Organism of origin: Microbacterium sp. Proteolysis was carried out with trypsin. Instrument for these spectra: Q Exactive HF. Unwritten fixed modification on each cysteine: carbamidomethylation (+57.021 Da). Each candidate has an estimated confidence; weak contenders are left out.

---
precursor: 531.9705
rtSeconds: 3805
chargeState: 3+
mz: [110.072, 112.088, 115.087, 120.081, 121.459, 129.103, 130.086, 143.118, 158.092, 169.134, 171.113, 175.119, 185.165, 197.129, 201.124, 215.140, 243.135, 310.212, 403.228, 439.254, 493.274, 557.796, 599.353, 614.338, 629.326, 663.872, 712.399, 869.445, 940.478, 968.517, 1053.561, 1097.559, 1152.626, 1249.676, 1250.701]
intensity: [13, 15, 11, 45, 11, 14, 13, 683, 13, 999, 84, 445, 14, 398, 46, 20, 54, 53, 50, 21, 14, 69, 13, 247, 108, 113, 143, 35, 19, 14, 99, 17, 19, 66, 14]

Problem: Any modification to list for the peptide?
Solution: No modification to report.

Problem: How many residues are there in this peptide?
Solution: The peptide has 14 residues.

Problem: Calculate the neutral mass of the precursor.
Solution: From (m/z − 1.00728) × 3 we get 1592.890 Da.

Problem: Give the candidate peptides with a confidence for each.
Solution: GIPVLEVTRPELDR
Reliability: 99%
Alternative assignments: none found

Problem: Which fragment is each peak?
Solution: {"112.088": "R-NH3 immonium", "143.118": "a2", "158.092": "y1-NH3", "169.134": "int PV-CO", "171.113": "b2", "175.119": "y1", "197.129": "int PV", "201.124": "int VT", "215.140": "int LE-CO", "243.135": "int LE", "310.212": "int IPV", "403.228": "y3", "439.254": "int PVLE", "493.274": "y8 2+", "557.796": "y9 2+", "614.338": "y10 2+", "629.326": "y5", "663.872": "y11 2+", "712.399": "y12 2+", "869.445": "y7-NH3", "968.517": "y8-NH3", "1097.559": "y9-NH3"}

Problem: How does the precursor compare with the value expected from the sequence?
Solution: Taking 531.9701 as the calculated m/z, the error equals +0.7 ppm.

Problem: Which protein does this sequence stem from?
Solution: 23S rRNA (Guanosine(2251)-2'-O)-methyltransferase RlmB (DC432_06985, A0A2T7WPE3, Microbacterium testaceum), residues 131 to 144; number of other genes with the same peptide: 3.